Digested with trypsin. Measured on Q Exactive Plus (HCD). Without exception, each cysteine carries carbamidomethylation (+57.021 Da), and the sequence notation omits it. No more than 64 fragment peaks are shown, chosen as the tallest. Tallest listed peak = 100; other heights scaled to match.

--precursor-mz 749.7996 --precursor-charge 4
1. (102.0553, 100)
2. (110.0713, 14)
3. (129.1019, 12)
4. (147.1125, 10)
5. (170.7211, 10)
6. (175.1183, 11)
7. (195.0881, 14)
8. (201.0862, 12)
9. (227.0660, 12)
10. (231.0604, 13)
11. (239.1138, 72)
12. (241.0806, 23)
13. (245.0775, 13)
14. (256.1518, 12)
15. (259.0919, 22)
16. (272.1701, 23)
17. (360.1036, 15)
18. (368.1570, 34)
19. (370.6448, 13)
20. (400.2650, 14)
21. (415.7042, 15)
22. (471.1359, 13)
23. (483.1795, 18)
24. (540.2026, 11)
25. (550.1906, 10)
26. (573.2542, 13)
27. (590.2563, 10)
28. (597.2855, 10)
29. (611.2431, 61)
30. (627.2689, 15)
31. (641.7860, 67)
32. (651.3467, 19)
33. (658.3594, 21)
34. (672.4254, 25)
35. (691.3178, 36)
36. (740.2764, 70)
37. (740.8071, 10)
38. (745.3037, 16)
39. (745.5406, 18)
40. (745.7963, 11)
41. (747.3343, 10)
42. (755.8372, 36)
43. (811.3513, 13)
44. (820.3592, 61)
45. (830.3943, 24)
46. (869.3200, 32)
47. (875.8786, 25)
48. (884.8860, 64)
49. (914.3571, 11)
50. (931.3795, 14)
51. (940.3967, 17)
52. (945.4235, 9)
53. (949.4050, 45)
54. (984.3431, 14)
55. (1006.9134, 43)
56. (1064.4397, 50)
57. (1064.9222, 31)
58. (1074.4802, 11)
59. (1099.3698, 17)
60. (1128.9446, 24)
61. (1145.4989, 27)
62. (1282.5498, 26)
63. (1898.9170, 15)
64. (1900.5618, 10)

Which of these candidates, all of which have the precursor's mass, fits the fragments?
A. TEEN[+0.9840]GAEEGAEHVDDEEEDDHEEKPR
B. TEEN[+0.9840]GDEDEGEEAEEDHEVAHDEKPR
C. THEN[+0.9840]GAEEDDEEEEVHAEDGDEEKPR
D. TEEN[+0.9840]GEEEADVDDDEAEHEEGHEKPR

Result: C, THEN[+0.9840]GAEEDDEEEEVHAEDGDEEKPR.

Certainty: 0.98
Peak identities: 102.0553 E immonium, 110.0713 H immonium, 175.1183 y1, 201.0862 internal AE, 227.0660 internal EN[+0.9840]-H2O, 231.0604 internal DD, 239.1138 b2, 241.0806 internal EE-H2O, 245.0775 internal EN[+0.9840], 256.1518 y4-H2O++, 259.0919 internal EE, 272.1701 y2, 360.1036 internal EDD, 368.1570 b3, 370.6448 b7++, 400.2650 y3, 415.7042 y7++, 483.1795 b4, 540.2026 b5, 550.1906 b10++, 573.2542 y10++, 590.2563 y15+++, 611.2431 b6, 641.7860 y11++, 658.3594 y5, 691.3178 y12++, 740.2764 b7, 745.3037 precursor-H2O++++, 745.5406 precursor-NH3++++, 745.7963 precursor-NH3++++ M+1, 747.3343 y13-NH3++, 755.8372 y13++, 811.3513 y14-H2O++, 820.3592 y14++, 830.3943 y7, 869.3200 b8, 875.8786 y15-H2O++, 884.8860 y15++, 940.3967 y16-H2O++, 945.4235 y8, 949.4050 y16++, 984.3431 b9, 1006.9134 y17++, 1064.4397 y18++, 1074.4802 y9, 1099.3698 b10, 1128.9446 y19++, 1145.4989 y10, 1282.5498 y11